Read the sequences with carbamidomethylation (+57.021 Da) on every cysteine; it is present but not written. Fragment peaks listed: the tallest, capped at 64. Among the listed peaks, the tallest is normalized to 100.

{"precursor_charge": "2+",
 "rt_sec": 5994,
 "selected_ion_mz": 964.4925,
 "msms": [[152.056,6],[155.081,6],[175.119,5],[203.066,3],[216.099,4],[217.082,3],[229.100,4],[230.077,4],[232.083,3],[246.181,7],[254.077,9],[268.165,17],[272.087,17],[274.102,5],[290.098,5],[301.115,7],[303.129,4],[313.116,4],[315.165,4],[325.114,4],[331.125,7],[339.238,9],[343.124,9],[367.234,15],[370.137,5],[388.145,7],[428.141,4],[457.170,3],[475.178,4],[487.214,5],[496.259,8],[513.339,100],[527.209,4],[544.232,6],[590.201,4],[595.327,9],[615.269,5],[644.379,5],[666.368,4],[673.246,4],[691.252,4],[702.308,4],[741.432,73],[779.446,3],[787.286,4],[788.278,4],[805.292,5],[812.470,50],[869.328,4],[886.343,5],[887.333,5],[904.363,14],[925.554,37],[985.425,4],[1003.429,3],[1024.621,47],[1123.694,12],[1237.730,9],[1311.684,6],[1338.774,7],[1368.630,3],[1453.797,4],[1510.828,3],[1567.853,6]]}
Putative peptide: DSSAGGDTNVVLAPMPGLVK
Est. probability: 0.99
Molecular formula: C82H138N22O29S
Monoisotopic mass: 1926.9721 Da
Bond coverage: 15 of 19
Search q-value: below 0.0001
Source protein: Methylcrotonyl-CoA carboxylase, alpha subunit (mccA, Q5LPR0)
Location: 565-584
Neutral mass: 1926.970 Da
Residues the ladder does not order: D1-S2, P16-L18, V19-K20
Fragment annotation: 155.081 = internal-PG | 203.066 = b2 | 216.099 = internal-TN | 217.082 = internal-DT | 229.100 = internal-PM | 230.077 = internal-GGD | 246.181 = y2 | 268.165 = internal-PGL | 272.087 = b3-H2O | 274.102 = internal-GDT | 290.098 = b3 | 301.115 = internal-AGGD | 303.129 = internal-SSAG | 313.116 = internal-DTN-H2O | 315.165 = internal-TNV | 331.125 = internal-DTN | 343.124 = b4-H2O | 367.234 = internal-PGLV | 388.145 = internal-GDTN | 457.170 = b6-H2O | 475.178 = b6 | 496.259 = internal-PMPGL | 513.339 = y5 | 590.201 = b7 | 595.327 = internal-PMPGLV | 644.379 = y6 | 673.246 = b8-H2O | 691.252 = b8 | 741.432 = y7 | 787.286 = b9-H2O | 805.292 = b9 | 812.470 = y8 | 887.333 = b10-NH3 | 904.363 = b10 | 925.554 = y9 | 985.425 = b11-H2O | 1003.429 = b11 | 1024.621 = y10 | 1123.694 = y11 | 1237.730 = y12 | 1338.774 = y13 | 1453.797 = y14 | 1510.828 = y15 | 1567.853 = y16

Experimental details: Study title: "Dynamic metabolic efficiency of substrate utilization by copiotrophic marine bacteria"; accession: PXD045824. Species in the dataset: Alteromonas macleodii and Ruegeria pomeroyi DSS-3. Recorded for this sample: strain: DSS-3; material: cells; medium: glucose + acetate. The sample was digested using trypsin. Acquisition instrument: Orbitrap Fusion.